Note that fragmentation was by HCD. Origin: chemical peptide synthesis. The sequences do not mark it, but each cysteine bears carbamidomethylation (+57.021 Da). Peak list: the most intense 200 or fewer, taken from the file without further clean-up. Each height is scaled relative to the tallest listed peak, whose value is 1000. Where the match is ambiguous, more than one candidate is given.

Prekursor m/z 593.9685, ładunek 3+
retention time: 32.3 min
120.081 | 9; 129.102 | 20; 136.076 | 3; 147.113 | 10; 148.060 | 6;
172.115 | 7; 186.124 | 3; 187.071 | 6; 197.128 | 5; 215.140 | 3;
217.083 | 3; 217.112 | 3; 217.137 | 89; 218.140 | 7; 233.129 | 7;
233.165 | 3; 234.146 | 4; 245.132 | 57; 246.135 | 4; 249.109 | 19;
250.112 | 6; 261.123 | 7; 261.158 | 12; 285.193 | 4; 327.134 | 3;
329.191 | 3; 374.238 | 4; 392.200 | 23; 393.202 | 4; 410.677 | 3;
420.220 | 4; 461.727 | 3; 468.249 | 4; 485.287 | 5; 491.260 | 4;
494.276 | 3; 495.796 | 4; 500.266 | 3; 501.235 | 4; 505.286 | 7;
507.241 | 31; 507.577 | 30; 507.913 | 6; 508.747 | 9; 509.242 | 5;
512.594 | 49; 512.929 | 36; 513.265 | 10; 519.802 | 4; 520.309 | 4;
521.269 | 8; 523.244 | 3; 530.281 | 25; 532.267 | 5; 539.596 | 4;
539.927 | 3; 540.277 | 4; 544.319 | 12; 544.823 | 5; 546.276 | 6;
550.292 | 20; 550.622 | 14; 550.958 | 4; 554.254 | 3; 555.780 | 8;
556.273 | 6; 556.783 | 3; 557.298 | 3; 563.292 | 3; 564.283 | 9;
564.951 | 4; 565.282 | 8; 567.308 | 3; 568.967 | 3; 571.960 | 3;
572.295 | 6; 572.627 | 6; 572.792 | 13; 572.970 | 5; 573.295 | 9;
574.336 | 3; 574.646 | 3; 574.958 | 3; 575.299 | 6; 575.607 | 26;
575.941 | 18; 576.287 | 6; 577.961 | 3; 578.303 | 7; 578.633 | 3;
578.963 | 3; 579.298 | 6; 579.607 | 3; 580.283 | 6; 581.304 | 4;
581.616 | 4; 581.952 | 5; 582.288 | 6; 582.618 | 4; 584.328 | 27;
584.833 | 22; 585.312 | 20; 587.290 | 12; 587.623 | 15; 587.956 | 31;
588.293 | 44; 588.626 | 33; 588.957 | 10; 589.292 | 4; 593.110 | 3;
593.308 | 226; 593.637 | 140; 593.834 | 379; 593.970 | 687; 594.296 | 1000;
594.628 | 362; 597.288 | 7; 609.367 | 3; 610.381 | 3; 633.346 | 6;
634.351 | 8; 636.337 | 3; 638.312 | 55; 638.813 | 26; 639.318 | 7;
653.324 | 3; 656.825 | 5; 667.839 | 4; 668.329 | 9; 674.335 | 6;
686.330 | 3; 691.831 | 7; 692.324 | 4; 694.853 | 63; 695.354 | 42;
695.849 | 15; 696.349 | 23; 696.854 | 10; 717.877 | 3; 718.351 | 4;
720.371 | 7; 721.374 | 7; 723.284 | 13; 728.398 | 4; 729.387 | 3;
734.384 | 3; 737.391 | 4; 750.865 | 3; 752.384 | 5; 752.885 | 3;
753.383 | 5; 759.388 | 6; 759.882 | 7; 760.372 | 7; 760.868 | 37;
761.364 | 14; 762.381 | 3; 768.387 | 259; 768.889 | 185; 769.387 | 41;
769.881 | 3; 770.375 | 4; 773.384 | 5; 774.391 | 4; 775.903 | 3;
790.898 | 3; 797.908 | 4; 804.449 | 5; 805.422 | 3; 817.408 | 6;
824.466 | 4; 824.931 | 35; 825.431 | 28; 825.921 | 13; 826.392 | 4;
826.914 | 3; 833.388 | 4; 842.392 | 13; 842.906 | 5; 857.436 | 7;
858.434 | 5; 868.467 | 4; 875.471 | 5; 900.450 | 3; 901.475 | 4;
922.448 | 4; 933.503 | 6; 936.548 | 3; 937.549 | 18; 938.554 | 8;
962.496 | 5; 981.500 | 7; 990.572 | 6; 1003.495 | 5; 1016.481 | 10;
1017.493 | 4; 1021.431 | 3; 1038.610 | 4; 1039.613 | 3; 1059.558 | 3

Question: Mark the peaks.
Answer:
y1: 147.113
y2: 234.146
y4: 468.249
y5: 597.288
y6: 668.329
y9: 1016.481
y9^2: 508.747
y10^2: 572.792
y11^2: 638.312
y12^2: 694.853
y13^2: 768.387
y13^3: 512.594
y14^2: 824.931
y14^3: 550.292
b2: 245.132
b3: 392.200
b4: 505.286
b11^2: 656.825
b14^2: 817.408
y1-18: 129.102
y10-17^2: 564.283
y13-18^2: 759.388
y13-17^2: 759.882
a2: 217.137
precursor-17^3: 588.293
precursor^3: 593.970
int(LF-28): 233.165
int(LF): 261.158
Imm-F: 120.081
Imm-Y: 136.076
a2 M+1: 218.140
b2 M+1: 246.135
b3 M+1: 393.202
y13^3 M+1: 512.929
y13^3 M+2: 513.265
y14^3 M+1: 550.622
y14^3 M+2: 550.958
y10^2 M+1: 573.295
precursor-17^3 M+1: 588.626
precursor-17^3 M+2: 588.957
precursor-17^3 M+3: 589.292
y11^2 M+1: 638.813
y11^2 M+2: 639.318
y12^2 M+1: 695.354
y13^2 M+1: 768.889
y13^2 M+2: 769.387
y14^2 M+1: 825.431
y9 M+1: 1017.493

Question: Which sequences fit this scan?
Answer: MLFLMKPNHAEYASK
Assignment confidence: 99%
Competing matches: -